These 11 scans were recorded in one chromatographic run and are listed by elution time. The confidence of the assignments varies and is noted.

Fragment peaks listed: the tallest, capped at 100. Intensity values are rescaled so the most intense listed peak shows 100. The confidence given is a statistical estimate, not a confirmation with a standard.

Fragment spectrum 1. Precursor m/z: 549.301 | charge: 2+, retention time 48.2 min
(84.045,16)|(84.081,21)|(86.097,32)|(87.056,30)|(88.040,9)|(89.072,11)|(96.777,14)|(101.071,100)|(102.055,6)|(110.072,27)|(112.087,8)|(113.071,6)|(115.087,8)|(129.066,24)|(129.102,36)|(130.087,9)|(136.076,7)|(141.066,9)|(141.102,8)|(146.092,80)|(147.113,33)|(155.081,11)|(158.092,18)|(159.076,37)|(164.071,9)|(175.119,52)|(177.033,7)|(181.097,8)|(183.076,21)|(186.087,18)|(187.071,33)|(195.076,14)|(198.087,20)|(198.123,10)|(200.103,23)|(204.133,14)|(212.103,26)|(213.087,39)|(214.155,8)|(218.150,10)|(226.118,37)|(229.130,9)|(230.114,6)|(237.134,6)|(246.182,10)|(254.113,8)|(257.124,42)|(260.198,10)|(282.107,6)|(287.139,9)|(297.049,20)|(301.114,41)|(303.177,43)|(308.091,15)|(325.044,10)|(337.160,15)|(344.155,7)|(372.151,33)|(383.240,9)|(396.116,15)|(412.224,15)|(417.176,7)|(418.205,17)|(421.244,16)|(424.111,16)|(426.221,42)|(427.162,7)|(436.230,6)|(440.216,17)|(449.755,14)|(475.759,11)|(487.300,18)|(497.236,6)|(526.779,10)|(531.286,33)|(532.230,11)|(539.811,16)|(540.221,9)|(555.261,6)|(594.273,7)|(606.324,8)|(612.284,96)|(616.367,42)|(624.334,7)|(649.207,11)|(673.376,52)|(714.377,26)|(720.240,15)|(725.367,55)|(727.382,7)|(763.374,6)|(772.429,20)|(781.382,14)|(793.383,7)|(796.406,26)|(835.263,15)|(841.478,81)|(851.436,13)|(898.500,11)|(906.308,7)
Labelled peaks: y(1) +K (147.113), y(2) +A (218.150), y(6) (616.367), y(8) +PQ (841.478), y(8)++ (421.244), b(1) +(cam)-A (129.066), b(2) +Q (257.124), b(7) (781.382), y(1)-H2O (129.102), y(1)-NH3 (130.087), b(7)-H2O (763.374), a(1) (101.071), a(2) (229.130), Imm-Q-NH3 (84.045), Imm-K-NH3 (84.081)
Ranking:
* (cam)-AQPQPTTVAK	80%

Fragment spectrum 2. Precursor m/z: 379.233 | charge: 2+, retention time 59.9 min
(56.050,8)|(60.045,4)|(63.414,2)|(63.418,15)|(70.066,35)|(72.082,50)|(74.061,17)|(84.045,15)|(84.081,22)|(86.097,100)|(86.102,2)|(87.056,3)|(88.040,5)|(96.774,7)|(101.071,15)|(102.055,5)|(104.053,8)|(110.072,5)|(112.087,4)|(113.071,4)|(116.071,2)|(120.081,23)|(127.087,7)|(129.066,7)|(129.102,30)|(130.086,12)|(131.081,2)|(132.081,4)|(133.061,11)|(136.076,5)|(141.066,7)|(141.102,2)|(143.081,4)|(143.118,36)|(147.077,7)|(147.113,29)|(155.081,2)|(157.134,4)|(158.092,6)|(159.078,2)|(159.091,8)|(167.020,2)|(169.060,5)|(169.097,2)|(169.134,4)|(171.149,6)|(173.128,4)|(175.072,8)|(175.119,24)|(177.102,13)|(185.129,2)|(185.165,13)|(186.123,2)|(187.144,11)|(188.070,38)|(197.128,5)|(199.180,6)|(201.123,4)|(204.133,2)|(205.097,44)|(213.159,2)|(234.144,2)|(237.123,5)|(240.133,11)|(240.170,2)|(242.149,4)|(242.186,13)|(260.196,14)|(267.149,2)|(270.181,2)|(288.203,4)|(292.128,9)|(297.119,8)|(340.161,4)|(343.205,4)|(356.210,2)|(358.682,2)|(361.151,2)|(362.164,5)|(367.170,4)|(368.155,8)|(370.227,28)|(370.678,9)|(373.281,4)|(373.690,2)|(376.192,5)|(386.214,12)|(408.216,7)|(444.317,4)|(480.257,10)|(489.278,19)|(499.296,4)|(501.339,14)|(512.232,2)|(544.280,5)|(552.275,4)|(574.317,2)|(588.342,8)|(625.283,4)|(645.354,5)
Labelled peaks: y(1) +K (147.113), y(2) +L (260.196), y(3) +I (373.281), y(4) +A (444.317), y(5) +G (501.339), y(1)-H2O (129.102), y(1)-NH3 (130.086), y(2)-H2O (242.186), b(2)-NH3 (169.060), b(4)-NH3 (297.119), b(5)-H2O (367.170), b(5)-NH3 (368.155), b(6)-H2O (480.257), a(1) (101.071), a(2) (158.092), precursor-H2O++ (370.227), internal GAI (242.149), Imm-Q-NH3 (84.045), Imm-K-NH3 (84.081), Imm-L/I (86.097)
Ranking:
* QGAGAILK	90%
Monoisotopic mass: 756.4494 Da
Cleavages seen: 5 of 7
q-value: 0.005
Residues the ladder does not order: Q1-A3

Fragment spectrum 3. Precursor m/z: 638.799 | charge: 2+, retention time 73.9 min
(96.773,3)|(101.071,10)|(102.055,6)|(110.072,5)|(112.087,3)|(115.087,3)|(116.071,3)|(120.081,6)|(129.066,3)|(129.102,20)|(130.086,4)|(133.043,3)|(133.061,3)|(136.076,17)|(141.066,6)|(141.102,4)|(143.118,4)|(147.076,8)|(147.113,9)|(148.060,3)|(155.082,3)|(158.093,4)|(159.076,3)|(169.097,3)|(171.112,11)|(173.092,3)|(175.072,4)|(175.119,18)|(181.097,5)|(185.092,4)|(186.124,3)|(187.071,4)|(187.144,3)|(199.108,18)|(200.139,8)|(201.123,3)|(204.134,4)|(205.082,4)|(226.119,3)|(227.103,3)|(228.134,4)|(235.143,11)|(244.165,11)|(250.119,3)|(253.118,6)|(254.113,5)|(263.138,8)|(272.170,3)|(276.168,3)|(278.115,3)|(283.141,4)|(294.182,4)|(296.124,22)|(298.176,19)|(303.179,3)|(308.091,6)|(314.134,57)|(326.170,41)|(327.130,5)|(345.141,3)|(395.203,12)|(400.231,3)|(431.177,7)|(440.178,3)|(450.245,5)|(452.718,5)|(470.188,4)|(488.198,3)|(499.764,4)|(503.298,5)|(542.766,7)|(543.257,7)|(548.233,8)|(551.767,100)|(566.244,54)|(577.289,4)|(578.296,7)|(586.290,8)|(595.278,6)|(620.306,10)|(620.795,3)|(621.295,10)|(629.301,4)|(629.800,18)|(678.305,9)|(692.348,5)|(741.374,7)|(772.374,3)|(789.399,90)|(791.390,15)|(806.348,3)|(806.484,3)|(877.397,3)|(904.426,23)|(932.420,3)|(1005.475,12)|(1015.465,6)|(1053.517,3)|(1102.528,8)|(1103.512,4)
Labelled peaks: y(1) +R (175.119), y(2) +Q (303.179), y(3) +F (450.245), y(6) +NGA (692.348), y(7) +P (789.399), y(7)++ (395.203), y(8) +D (904.426), y(8)++ (452.718), y(9) +T (1005.475), y(10) +P (1102.528), y(10)++ (551.767), y(11)++ +S (595.278), b(2) +SS (175.072), b(5) +PTD (488.198), y(1)-NH3 (158.093), y(7)-NH3 (772.374), y(10)-H2O++ (542.766), y(10)-NH3++ (543.257), b(3)-H2O (254.113), b(5)-H2O (470.188), a(2) (147.076), internal PTD-H2O (296.124), internal PTD (314.134), internal DPN (327.130), Imm-Q (101.071), Imm-R-NH3 (112.087), Imm-F (120.081)
Ranking:
* SSPTDPNGAFQR	99%
Monoisotopic mass: 1275.5844 Da
Cleavages seen: 9 of 11
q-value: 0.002
Residues the ladder does not order: N7-A9

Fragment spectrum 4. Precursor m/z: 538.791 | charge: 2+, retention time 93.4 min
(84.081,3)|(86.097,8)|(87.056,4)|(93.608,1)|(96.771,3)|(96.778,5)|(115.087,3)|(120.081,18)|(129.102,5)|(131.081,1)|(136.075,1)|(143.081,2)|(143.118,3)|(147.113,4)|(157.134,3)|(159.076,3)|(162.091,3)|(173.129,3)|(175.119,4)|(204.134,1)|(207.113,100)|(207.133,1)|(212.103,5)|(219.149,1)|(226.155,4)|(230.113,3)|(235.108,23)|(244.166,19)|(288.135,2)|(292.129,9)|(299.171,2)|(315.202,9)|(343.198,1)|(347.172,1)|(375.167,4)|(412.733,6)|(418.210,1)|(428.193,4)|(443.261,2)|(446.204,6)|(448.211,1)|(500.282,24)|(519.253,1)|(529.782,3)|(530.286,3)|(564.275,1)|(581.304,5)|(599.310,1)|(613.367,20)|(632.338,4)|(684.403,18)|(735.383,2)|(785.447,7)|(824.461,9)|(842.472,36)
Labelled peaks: y(1) +R (175.119), y(5) (684.403), y(6) +T (785.447), y(7) +G (842.472), b(2) +FS (235.108), b(3) +G (292.129), y(7)-H2O (824.461), y(7)-H2O++ (412.733), b(4)-H2O (375.167), a(2) (207.113), precursor-H2O++ (529.782), internal GT-CO (131.081), internal GT (159.076), Imm-L/I (86.097), Imm-F (120.081), precursor-H2O++ 13C (530.286)
Ranking:
* FSGTE(cam)PLLR	45%

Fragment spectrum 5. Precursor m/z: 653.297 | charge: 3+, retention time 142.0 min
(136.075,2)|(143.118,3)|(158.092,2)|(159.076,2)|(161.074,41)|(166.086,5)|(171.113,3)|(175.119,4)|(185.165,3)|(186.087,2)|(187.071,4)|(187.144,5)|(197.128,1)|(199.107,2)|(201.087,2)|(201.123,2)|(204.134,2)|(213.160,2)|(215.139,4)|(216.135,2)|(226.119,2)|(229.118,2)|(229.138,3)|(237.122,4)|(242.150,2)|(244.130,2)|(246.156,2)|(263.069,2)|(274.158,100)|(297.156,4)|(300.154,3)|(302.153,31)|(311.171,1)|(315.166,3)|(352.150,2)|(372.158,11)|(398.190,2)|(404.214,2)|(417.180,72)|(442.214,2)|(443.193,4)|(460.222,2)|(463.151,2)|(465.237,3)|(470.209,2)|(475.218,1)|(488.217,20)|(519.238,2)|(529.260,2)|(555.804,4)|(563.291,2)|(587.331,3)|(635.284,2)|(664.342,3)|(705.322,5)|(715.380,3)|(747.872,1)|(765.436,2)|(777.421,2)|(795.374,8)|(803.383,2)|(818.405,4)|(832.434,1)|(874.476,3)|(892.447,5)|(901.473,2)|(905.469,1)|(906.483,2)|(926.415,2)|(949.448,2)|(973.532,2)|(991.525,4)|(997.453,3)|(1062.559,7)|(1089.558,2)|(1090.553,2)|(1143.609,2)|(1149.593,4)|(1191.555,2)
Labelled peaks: y(1) +R (175.119), y(6) (795.374), y(6)++ (398.190), y(7) +M (926.415), y(8) +A (997.453), y(13)++ (747.872), b(2) +M(ox)D (263.069), b(4) +EA (463.151), y(1)-NH3 (158.092)
Ranking:
* M(ox)DEAIEAALAMPEHEQR isolated at M+1	65%

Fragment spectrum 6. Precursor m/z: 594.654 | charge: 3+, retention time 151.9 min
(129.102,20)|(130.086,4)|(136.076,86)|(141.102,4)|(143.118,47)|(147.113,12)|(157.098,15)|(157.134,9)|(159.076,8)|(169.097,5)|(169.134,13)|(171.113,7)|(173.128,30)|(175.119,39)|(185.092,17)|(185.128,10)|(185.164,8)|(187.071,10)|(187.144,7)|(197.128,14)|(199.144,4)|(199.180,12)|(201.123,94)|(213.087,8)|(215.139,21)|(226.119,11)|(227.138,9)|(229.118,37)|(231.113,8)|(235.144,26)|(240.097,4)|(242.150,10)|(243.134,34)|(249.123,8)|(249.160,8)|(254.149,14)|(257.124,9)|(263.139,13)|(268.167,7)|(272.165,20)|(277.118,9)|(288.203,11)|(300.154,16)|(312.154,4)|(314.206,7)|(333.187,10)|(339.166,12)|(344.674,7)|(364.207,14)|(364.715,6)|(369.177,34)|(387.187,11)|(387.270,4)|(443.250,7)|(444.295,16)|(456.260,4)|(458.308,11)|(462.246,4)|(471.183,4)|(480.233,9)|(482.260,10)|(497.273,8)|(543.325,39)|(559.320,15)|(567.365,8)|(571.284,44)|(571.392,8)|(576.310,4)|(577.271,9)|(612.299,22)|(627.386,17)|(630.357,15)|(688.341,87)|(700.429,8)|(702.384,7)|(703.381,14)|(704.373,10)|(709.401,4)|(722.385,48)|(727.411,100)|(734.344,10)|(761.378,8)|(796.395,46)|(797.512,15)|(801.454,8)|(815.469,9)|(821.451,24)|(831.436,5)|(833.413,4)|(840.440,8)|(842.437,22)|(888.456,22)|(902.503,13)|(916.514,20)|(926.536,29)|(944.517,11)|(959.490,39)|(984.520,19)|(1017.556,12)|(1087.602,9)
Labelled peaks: y(1) +R (175.119), y(3) +SA (333.187), y(5) +PL (543.325), y(5)++ (272.165), y(6) +S (630.357), y(7) +P (727.411), y(7)++ (364.207), y(8) +D (842.437), b(2) +SL (201.123), b(3) +I (314.206), b(4) +E (443.250), b(8) (840.440), y(7)-H2O (709.401), y(9)-H2O++ (462.246), a(2) (173.128), internal VDP (312.154), internal PSPLS (482.260), internal PVSNV (497.273), internal PVSNVD (612.299)
Ranking:
* SLIEPVSNVDPSPLSAR isolated at M+1	99%
Monoisotopic mass: 1779.9367 Da
Cleavages seen: 10 of 16
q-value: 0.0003
Residues the ladder does not order: S1-L2, P5-N8, P13-L14, S15-A16

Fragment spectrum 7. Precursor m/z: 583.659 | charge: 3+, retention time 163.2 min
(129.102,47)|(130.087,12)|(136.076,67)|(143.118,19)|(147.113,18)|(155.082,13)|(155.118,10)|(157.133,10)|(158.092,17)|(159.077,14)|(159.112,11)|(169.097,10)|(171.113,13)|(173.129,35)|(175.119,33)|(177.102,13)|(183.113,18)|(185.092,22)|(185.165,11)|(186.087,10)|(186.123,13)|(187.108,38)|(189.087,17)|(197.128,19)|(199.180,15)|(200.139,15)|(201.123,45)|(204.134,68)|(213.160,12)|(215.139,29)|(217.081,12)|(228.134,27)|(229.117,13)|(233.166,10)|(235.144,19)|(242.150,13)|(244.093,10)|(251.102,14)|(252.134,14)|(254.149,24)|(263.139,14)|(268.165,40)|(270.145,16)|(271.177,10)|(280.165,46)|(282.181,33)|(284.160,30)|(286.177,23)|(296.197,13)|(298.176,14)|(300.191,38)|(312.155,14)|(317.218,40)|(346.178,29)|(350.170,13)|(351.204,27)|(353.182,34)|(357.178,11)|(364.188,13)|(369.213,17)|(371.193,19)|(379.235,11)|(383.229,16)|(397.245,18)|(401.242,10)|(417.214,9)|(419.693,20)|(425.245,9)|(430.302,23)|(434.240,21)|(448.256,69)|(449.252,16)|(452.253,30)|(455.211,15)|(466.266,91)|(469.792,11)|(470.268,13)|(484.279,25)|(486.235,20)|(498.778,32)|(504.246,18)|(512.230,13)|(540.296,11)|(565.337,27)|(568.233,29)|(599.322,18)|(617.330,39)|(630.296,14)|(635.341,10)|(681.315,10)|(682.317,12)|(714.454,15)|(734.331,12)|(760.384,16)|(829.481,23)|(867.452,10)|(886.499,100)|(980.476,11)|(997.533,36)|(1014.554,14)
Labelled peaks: y(1) +K (147.113), y(2) +G (204.134), y(3) +I (317.218), y(3)++ (159.112), y(4) +L (430.302), y(7) +GNL (714.454), y(8) +N(deam) (829.481), y(9) +G (886.499), y(10) +Q (1014.554), b(2) +LS (201.123), b(3) +Y (364.188), b(6) +VAT (635.341), y(1)-H2O (129.102), y(1)-NH3 (130.087), y(2)-H2O (186.123), y(2)-NH3 (187.108), y(3)-NH3 (300.191), y(10)-NH3 (997.533), y(12)-NH3++ (599.322), b(2)-H2O (183.113), b(3)-H2O (346.178), b(6)-H2O (617.330), a(2) (173.129), internal SYV (350.170), Imm-Y (136.076)
Ranking:
* LSYVATVQGN(deam)GNLLIGK isolated at M+1	90%
Monoisotopic mass: 1746.9516 Da
Cleavages seen: 11 of 16
Residues the ladder does not order: L1-S2, V4-T6, G11-L13

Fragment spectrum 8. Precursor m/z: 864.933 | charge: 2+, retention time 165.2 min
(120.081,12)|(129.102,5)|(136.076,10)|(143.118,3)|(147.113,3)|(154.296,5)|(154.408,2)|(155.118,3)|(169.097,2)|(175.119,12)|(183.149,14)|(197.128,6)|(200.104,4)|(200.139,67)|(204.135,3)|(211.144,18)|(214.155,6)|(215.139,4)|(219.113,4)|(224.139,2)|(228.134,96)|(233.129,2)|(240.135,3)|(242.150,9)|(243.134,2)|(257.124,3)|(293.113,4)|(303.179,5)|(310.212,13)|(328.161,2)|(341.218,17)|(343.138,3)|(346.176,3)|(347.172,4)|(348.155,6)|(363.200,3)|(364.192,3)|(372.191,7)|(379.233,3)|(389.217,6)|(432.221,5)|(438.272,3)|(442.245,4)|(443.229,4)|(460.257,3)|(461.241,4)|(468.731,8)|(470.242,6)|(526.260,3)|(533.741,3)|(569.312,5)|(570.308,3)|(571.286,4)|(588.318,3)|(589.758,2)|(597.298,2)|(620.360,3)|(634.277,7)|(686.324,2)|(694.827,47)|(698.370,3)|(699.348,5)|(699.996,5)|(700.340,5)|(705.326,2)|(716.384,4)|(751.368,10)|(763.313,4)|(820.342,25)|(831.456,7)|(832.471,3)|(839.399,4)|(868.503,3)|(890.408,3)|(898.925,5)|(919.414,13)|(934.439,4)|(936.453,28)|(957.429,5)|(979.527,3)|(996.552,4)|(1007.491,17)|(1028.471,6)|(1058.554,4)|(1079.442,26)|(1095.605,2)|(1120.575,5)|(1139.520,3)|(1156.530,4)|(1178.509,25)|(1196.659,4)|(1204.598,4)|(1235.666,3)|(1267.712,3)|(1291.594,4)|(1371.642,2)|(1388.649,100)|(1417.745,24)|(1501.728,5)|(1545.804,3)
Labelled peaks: y(1) +R (175.119), y(2) +Q (303.179), y(3) +E (432.221), y(5) +SD (634.277), y(7) +GE (820.342), y(8) +V (919.414), y(9) +C(cam) (1079.442), y(10) +V (1178.509), y(10)++ (589.758), y(11) +I (1291.594), y(12) +P (1388.649), y(12)++ (694.827), y(13) +I (1501.728), y(13)++ (751.368), b(2) +(cam)-GL (228.134), b(3) +I (341.218), b(4) +P (438.272), a(2) (200.139), internal IP-CO (183.149), internal IP (211.144), internal PIV (310.212), internal PIVC(cam) (470.242), internal PIVC(cam)V (569.312)
Ranking:
* (cam)-GLIPIVC(cam)VGESDEQR	70%

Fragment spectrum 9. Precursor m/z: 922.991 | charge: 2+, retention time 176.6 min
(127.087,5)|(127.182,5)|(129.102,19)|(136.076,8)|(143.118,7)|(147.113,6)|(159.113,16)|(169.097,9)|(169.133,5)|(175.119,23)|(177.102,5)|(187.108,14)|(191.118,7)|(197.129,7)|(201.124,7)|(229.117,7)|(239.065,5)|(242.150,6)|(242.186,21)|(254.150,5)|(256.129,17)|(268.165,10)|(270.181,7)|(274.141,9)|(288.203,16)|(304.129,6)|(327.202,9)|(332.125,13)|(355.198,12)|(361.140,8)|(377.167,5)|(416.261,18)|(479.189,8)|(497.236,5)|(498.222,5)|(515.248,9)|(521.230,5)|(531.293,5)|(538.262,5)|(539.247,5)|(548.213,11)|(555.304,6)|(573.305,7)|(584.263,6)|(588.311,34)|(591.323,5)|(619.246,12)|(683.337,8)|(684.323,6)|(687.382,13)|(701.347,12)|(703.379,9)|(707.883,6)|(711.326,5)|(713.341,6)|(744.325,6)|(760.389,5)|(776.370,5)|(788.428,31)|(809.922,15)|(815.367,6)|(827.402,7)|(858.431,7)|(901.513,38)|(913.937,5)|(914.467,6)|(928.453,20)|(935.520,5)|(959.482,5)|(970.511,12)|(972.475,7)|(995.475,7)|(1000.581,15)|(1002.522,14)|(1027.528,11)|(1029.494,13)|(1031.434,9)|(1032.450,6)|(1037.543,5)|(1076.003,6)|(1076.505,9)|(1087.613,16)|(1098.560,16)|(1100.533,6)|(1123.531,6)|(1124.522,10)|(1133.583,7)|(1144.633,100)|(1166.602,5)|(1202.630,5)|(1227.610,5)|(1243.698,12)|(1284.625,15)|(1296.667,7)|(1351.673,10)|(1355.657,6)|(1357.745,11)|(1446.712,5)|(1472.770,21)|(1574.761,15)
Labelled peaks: y(1) +R (175.119), y(4) +GIA (416.261), y(5) +D (531.293), y(6) +G (588.311), y(7) +V (687.382), y(8) +T (788.428), y(9) +L (901.513), y(10) +V (1000.581), y(11) +S (1087.613), y(12) +G (1144.633), y(13) +V (1243.698), y(14) +N (1357.745), y(15) +S(fo) (1472.770), b(2) +SV (187.108), b(3) +S (274.141), b(7) (701.347), b(2)-H2O (169.097), b(3)-H2O (256.129), b(4)-H2O (355.198), b(6)-H2O (584.263), b(7)-H2O (683.337), b(7)-NH3 (684.323), b(14)-H2O (1296.667), a(2) (159.113), precursor-NH3++ (914.467), internal TV (201.124), internal GIA (242.150)
Ranking:
* SVSVS(fo)NVGSVLTVGDGIAR	90%
Monoisotopic mass: 1843.9640 Da
Cleavages seen: 15 of 18
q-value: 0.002
Residues the ladder does not order: S1-V2, G16-A18

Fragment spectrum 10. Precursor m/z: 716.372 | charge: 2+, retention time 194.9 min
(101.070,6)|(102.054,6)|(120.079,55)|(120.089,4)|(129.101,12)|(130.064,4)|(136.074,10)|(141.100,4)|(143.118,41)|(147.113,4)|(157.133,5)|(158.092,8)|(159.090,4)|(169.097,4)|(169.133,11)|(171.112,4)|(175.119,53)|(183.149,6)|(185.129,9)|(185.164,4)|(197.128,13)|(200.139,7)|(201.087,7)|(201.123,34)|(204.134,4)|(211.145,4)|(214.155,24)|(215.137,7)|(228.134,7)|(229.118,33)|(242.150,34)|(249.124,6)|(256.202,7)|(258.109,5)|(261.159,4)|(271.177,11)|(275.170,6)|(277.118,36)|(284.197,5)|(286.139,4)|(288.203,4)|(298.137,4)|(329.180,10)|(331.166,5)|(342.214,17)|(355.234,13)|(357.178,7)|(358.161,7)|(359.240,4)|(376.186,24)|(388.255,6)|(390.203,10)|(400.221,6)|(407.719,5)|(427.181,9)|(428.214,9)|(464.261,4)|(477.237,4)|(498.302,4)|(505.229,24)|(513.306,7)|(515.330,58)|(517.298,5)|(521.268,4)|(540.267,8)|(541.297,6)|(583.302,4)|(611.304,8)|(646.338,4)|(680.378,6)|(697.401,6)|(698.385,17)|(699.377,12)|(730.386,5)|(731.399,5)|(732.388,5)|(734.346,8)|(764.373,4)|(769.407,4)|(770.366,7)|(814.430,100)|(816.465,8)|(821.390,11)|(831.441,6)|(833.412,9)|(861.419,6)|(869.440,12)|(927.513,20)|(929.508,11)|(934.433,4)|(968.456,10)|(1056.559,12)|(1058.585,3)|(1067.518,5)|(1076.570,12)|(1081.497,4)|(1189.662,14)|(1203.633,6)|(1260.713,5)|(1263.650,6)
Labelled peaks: no ion series assigned
Ranking: no confident match

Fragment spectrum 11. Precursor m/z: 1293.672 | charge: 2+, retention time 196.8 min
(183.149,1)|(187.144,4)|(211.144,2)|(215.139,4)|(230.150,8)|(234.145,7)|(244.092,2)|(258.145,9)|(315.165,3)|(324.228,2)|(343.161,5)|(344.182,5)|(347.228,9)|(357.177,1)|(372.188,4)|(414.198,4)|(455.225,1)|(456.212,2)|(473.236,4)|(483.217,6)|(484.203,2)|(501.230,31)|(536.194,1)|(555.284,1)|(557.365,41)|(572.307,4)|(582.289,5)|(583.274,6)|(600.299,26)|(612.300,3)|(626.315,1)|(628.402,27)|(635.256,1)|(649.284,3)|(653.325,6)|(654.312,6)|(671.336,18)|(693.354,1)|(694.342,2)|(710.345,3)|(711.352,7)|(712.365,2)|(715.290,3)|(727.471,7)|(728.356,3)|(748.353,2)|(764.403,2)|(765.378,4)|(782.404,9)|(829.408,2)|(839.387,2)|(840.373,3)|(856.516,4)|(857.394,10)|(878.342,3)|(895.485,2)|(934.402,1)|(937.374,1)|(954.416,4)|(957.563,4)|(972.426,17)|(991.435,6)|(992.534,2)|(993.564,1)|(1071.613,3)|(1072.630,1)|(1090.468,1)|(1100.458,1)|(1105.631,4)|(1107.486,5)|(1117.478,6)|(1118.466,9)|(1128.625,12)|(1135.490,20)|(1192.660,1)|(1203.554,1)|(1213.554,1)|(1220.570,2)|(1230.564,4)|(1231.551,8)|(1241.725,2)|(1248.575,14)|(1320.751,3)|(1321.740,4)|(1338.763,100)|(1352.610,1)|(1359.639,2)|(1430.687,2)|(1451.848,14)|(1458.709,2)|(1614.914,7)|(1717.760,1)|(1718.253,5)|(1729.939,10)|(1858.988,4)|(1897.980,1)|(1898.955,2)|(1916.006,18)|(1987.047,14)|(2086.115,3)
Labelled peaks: y(2) +SK (234.145), y(3) +I (347.228), y(5) +PI (557.365), y(6) +A (628.402), y(7) +V (727.471), y(8) +E (856.516), y(9) +T (957.563), y(10) +N (1071.613), y(11) +G (1128.625), y(13) +PL (1338.763), y(14) +L (1451.848), y(15) +Y (1614.914), y(16) +D (1729.939), y(17) +E (1858.988), y(18) +G (1916.006), y(19) +A (1987.047), y(20) +V (2086.115), b(2) +(cam)-SL (258.145), b(3) +G (315.165), b(4) +G (372.188), b(5) +E (501.230), b(6) +V (600.299), b(7) +A (671.336), b(8) +G (728.356), b(9) +E (857.394), b(10) +D (972.426), b(11) +Y (1135.490), b(12) +L (1248.575), b(14) +PL (1458.709), y(13)-H2O (1320.751), y(13)-NH3 (1321.740), y(18)-H2O (1897.980), b(5)-H2O (483.217), b(6)-H2O (582.289), b(7)-H2O (653.325), b(8)-H2O (710.345), b(9)-H2O (839.387), b(10)-H2O (954.416), b(11)-H2O (1117.478), b(12)-H2O (1230.564), a(2) (230.150), a(5) (473.236), a(6) (572.307), a(9) (829.408), internal LP-CO (183.149), internal LP (211.144), internal GGE (244.092), internal LPL (324.228), internal GGEV (343.161), internal LGGE (357.177), internal PLGNTE (612.300)
Ranking:
* (cam)-SLGGEVAGEDYLPLGNTEVAPIISK	25%
* SLGGE(cam)VAGEDYLPLGNTEVAPIISK	5%
Positional isomers that this scan does not fully resolve.

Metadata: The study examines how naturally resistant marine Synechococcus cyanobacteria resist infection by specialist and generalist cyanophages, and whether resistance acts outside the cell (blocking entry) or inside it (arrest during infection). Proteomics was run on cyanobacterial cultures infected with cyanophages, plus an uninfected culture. The sample: organism: Synechococcus; treatment: cyanophage infection. Protease: trypsin. Tandem mass spectra were obtained on Q Exactive by means of HCD fragmentation.